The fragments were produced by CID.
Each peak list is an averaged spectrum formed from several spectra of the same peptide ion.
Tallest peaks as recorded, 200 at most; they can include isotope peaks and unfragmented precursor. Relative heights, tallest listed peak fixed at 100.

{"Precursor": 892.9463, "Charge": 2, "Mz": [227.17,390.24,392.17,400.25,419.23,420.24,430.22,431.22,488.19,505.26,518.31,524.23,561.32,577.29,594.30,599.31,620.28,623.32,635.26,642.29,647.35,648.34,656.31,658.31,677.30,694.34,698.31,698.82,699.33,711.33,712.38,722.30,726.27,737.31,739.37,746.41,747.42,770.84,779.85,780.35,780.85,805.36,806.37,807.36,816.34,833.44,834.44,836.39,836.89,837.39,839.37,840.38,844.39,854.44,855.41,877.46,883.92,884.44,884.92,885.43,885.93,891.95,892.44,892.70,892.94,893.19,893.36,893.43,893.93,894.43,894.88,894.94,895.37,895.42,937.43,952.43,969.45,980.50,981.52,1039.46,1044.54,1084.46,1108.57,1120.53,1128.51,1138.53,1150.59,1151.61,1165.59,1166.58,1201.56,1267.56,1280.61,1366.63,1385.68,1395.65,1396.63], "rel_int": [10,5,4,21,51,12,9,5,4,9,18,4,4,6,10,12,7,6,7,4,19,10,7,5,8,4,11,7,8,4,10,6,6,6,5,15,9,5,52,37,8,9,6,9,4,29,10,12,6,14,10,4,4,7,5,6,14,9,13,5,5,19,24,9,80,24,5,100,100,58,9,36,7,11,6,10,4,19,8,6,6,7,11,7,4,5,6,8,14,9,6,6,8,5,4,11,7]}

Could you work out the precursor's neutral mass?
Neutral mass = 2 × (m/z − 1.00728) = 1783.878 Da.

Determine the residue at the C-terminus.
Arginine, R.

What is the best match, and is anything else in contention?
LLYDN(+0.98)GQFSVEVPFR
Conf.: 99%

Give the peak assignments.
893.93  precursor++ 2nd isotope
893.43  precursor++ isotope
892.94  precursor++
894.43  precursor++ 3rd isotope
779.85  y13++
419.23  y3
780.35  y13++ isotope
833.44  y7
980.50  y8
647.35  y5
518.31  y4
746.41  y6
883.92  precursor-H2O++
1165.59  y10
420.24  y3 isotope
836.39  y14++
1108.57  y9
1395.65  y12
698.31  y12++
834.44  y7 isotope
952.43  b8
648.34  y5 isotope
227.17  b2
505.26  b4
1166.58  y10 isotope
805.36  b7
747.42  y6 isotope
677.30  b6
981.52  y8 isotope
1280.61  y11
780.85  y13++ 2nd isotope
699.33  y12++ 2nd isotope
1120.53  b10-H2O
1396.63  y12 isotope
698.82  y12++ isotope
620.28  b5
1039.46  b9
836.89  y14++ isotope
806.37  b7 isotope
1267.56  b11
390.24  b3
1366.63  b12
1138.53  b10
770.84  y13-H2O++
392.17  internal LYD

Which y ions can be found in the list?
y3, y4, y5, y6, y7, y8, y9, y10, y11, y12, y13 and y14.

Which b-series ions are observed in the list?
b2, b3, b4, b5, b6, b7, b8, b9, b10, b11 and b12.

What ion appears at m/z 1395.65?
The peak at m/z 1395.65 is the ion y12, which here means the last 12 residues (DNGQFSVEVPFR), charge 1+.